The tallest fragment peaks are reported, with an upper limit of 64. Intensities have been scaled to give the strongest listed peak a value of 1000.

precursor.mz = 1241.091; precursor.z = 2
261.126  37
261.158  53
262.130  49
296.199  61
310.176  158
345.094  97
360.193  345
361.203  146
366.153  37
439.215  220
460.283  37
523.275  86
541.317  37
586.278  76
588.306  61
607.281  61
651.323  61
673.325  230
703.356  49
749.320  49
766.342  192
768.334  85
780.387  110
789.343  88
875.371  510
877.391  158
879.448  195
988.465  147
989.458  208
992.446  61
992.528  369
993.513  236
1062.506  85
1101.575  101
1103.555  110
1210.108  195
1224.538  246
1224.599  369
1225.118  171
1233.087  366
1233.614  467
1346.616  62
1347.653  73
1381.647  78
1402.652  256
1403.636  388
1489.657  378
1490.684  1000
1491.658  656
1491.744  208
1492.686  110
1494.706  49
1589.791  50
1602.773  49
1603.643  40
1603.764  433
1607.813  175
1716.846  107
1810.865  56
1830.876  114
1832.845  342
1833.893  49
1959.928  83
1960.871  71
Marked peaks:
261.126	b2
296.199	b3-CH4SO
310.176	y2
360.193	b3
439.215	y3
586.278	y4
607.281	y10-NH3++
651.323	b5
673.325	y5
749.320	b6-NH3
766.342	b6
875.371	y7
988.465	y8
992.528	b8
1062.506	b9-NH3
1402.652	y12
1489.657	y13
1589.791	b14-NH3
1602.773	y14
1830.876	y16
What it could be:
1. M[Oxidation]LVYQDLISGDELLSDSFEYK | 0.99
Molecular formula: C111H169N23O39S
Calculated monoisotopic mass: 2480.1669 Da
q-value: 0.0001
Precursor neutral mass: 2480.167 Da

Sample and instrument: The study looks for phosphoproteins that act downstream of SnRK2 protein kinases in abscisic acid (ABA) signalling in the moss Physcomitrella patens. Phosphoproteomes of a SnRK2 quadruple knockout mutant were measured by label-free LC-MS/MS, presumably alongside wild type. Conditions of this sample: organism: Physcomitrella patens. The protein sample was treated with trypsin for digestion. Instrument: TripleTOF 5600.